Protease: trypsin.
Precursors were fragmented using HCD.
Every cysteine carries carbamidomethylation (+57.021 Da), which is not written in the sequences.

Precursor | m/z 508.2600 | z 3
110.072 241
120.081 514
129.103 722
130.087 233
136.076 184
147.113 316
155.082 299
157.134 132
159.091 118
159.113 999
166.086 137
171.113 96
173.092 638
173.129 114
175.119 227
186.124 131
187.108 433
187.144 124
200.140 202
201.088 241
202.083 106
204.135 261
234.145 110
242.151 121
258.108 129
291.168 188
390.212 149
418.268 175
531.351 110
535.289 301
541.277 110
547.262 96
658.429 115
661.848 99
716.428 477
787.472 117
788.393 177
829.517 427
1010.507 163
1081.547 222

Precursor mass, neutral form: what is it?
(m/z − 1.00728) × 3 = 1521.758 Da.

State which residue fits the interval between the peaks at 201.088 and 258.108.
Observed difference: 57.020. Matching residue: glycine (G). Residue mass: 57.021.

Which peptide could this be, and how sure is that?
1. AEGAIAGFRDPFSGK (99%)

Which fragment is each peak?
120.081 = imm F, 129.103 = y1-18, 130.087 = y1-17, 147.113 = y1, 173.092 = a2, 186.124 = y2-18, 187.108 = y2-17, 201.088 = b2, 204.135 = y2, 242.151 = internal GAI, 258.108 = b3, 291.168 = y3, 535.289 = y5, 541.277 = y10^2, 661.848 = y13^2, 1010.507 = y9, 1081.547 = y10

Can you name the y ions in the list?
y1, y2, y3, y5, y9, y10 and y13.

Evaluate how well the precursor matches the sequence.
By calculation the m/z is 508.2598, which means an error of +0.4 ppm.